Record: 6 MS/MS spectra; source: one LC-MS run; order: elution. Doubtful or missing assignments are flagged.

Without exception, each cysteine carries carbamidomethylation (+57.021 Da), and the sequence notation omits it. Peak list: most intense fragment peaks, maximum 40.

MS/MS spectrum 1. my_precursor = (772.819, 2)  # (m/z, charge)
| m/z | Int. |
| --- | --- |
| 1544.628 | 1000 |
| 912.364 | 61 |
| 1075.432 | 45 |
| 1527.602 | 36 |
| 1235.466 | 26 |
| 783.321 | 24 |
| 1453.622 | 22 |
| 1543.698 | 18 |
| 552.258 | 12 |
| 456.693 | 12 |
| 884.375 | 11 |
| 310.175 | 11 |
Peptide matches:
  RTYMCAEYCYK (90%)
Elemental formula: C66H97N17O20S3; Calculated mass: 1543.6258 Da; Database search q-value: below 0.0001
Ions assigned: 310.175 [y2] | 456.693 [b7^2] | 552.258 [b4] | 783.321 [b6] | 884.375 [a7] | 912.364 [b7] | 1075.432 [b8] | 1235.466 [b9] | 1544.628 [precursor]

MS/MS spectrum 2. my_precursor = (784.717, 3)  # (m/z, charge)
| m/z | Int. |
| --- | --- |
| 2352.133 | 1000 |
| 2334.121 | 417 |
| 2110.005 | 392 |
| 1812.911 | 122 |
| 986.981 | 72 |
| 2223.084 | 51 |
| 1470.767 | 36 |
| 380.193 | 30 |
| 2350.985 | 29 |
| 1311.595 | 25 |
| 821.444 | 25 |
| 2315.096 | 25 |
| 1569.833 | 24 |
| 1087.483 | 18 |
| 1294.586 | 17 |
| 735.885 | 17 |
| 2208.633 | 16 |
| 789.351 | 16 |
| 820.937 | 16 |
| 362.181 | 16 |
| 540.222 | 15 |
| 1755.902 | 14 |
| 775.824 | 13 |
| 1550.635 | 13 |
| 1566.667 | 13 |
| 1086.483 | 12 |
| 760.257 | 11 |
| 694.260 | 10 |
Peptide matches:
  ELHCGDAVAVNQEALVEEGRR (90%)
Elemental formula: C96H158N32O35S; Calculated mass: 2351.1288 Da; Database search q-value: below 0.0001
Ions assigned: 362.181 [b3-H2O] | 380.193 [b3] | 540.222 [b4] | 694.260 [b6-H2O] | 735.885 [y13^2] | 820.937 [y15^2] | 821.444 [y15^2+i] | 986.981 [y18^2] | 1294.586 [b12] | 1470.767 [y13] | 1569.833 [y14] | 1755.902 [y16] | 1812.911 [y17] | 2110.005 [y19] | 2223.084 [y20] | 2352.133 [precursor]

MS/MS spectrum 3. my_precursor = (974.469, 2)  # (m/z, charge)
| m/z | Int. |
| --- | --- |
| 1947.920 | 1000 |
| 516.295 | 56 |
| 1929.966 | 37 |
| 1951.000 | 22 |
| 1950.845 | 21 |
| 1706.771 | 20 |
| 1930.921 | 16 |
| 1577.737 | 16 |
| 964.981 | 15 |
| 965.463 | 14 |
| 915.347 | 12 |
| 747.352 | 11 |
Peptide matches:
  LQECCSHGFSLIPMLR (90%)
Elemental formula: C83H134N24O24S3; Calculated mass: 1946.9165 Da; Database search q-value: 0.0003
Ions assigned: 516.295 [y4] | 915.347 [b7] | 965.463 [precursor-H2O^2] | 1577.737 [y13] | 1706.771 [y14] | 1947.920 [precursor]

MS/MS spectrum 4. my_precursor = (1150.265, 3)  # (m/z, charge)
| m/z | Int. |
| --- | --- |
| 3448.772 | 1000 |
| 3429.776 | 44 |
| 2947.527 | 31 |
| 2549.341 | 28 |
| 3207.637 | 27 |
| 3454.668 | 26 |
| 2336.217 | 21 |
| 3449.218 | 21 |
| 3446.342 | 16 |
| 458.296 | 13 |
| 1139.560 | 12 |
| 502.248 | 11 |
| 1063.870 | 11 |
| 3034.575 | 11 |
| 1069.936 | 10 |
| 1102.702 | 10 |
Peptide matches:
  IEATSPMGLNVNLEHTGQVGFNSEAPILAPTLK (60%)
  other (40%)
Ions assigned: 458.296 [y4] | 502.248 [b5] | 2336.217 [y22] | 2549.341 [y24] | 2947.527 [y28] | 3034.575 [y29] | 3448.772 [precursor]

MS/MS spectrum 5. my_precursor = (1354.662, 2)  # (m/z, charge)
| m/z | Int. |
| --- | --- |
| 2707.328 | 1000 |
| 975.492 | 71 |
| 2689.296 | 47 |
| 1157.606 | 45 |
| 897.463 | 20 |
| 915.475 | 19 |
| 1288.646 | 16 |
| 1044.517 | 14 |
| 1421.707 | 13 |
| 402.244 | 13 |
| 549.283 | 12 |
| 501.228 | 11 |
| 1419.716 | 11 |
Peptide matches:
  TADMADLLKQMWFLM[+15.9949]TIEMYKL (40%)
  TADMADLLKQMWFLMTIEM[+15.9949]YKL (15%)
  other (45%)
Ions assigned, taking the likeliest candidate: 897.463 [y7] | 1044.517 [y8] | 1157.606 [y9]

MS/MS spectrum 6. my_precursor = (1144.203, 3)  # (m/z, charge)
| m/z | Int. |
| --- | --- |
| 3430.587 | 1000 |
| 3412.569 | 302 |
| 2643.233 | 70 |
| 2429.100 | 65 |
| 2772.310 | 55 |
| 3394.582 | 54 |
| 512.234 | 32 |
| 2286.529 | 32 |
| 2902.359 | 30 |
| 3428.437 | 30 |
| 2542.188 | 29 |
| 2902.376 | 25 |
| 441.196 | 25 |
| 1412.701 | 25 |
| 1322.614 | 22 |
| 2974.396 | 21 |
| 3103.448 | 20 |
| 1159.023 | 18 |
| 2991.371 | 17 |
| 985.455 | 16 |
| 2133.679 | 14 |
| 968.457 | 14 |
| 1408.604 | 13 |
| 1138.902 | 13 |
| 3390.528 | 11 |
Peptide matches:
  QTVEAMQTILDDLTMDDYFSIVDFNHNVR (60%)
  other (40%)
Ions assigned: 441.196 [b4-NH3] | 512.234 [b5-NH3] | 985.455 [b9-NH3] | 2429.100 [y20] | 2542.188 [y21] | 2643.233 [y22] | 2902.359 [y24] | 3430.587 [precursor]

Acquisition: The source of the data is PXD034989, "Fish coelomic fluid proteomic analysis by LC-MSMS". Proteolysis: trypsin. Instrument | timsTOF Pro.